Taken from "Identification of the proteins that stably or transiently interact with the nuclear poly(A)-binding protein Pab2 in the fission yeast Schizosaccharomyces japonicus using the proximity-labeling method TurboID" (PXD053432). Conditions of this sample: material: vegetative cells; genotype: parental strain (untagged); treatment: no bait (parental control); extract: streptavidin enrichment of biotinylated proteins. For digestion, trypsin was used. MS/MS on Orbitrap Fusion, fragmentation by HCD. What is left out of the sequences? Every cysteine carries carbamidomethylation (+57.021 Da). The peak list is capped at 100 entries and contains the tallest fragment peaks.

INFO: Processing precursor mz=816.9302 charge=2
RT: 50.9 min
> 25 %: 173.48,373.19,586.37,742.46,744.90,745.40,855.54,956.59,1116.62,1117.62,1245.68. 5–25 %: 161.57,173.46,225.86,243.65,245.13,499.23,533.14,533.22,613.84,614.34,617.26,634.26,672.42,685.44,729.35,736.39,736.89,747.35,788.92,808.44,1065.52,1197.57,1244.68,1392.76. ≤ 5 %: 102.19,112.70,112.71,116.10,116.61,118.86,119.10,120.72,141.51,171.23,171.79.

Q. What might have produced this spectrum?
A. GSPFQCTIGVGQLIR (prob. 0.99)

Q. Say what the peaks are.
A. 245.13 = internal-PF; 373.19 = internal-PFQ; 499.23 = b5-H2O; 533.22 = internal-PFQC; 586.37 = y5; 613.84 = y11-H2O^2; 614.34 = y11-H2O^2 isotope; 634.26 = internal-PFQCT; 685.44 = y6; 736.39 = y13-NH3^2; 736.89 = y13-NH3^2 isotope; 742.46 = y7; 744.90 = y13^2; 745.40 = y13^2 isotope; 747.35 = internal-PFQCTI; 855.54 = y8; 956.59 = y9; 1116.62 = y10; 1117.62 = y10 isotope; 1244.68 = y11; 1245.68 = y11 isotope

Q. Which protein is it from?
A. peptidylprolyl isomerase (fkh1, B6K626), residues 44 to 58.

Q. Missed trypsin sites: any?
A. None.